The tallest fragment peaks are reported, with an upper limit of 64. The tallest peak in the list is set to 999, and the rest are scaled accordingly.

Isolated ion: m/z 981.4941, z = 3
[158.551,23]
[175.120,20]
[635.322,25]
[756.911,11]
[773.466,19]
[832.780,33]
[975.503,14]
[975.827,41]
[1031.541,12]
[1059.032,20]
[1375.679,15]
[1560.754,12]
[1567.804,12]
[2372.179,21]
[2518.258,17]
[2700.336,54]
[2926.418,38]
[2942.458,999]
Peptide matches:
  LEAEKQQLEEALNASQEEEGSLAAAKR (90%)
Calculated monoisotopic mass: 2941.4629 Da | Matched intensity: 17% | Bonds covered: 7 of 26 | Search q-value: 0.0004 | Protein: Cingulin (CGN, Q9P2M7) | Residues: 770-796 | Taxon: Homo sapiens | Order not fixed by the main ion series: L1-E2, A3-K5, Q6-A11, N13-A14, S15-E19, G20-K26
Matched peaks: 175.120 (y1), 635.322 (b11^2+), 773.466 (y8), 975.503 (p-H2O^3+), 975.827 (p-NH3^3+), 1375.679 (y13), 1560.754 (y15), 1567.804 (b14), 2372.179 (y22), 2700.336 (y25)

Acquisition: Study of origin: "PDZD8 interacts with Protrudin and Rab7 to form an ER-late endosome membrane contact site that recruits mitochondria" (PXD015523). Organism of origin: Homo sapiens. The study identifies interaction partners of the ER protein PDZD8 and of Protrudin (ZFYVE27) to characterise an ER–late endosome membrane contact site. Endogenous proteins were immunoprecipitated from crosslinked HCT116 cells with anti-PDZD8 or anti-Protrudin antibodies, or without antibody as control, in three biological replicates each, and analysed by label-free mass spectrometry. The sample: strain: HCT116; material: cells; treatment: DSP crosslinking; extract: immunoprecipitation, on-bead tryptic digest. Cleaved with trypsin. Mass spectrometer used: Q Exactive Plus. The peak lists were processed by MaxQuant, which moves fragments of known charge to their 1+ m/z.